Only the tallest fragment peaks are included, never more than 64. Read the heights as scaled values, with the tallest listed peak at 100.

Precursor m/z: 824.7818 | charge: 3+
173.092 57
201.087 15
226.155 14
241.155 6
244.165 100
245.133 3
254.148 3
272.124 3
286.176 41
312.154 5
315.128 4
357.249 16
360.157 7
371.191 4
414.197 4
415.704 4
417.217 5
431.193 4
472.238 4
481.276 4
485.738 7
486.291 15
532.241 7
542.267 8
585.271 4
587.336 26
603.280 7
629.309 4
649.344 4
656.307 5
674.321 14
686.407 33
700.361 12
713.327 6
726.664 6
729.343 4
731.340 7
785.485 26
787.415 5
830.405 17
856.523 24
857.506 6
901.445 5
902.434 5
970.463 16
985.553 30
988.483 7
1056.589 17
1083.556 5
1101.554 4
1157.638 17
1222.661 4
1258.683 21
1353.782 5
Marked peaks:
244.165	y2
357.249	y3
486.291	y4
587.336	y5
686.407	y6
785.485	y7
856.523	y8
985.553	y9
1056.589	y10
1157.638	y11
1258.683	y12
173.092	b2
286.176	b3
417.217	b4
532.241	b5
603.280	b6
674.321	b7
731.340	b8
830.405	b9
901.445	b10
988.483	b11
1101.554	b12
226.155	y2-H2O
585.271	b6-H2O
656.307	b7-H2O
713.327	b8-H2O
970.463	b11-H2O
1083.556	b12-H2O
201.087	internal-AE
245.133	internal-LM
272.124	internal-AEA
315.128	internal-DAAG
360.157	internal-LMD
371.191	internal-AEAV
431.193	internal-ALMD
Likeliest peptide: TALMDAAGVASLLTTAEAVVTEIPK (secure, 99%)
Error: +1.7 ppm | Share of listed intensity explained: 85% | Bond coverage: 22 of 24 | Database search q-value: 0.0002 | Measured neutral mass: 2471.324 Da

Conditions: Species of origin: Xenopus laevis. Proteolysis was carried out with trypsin. MS instrument: Q Exactive Plus.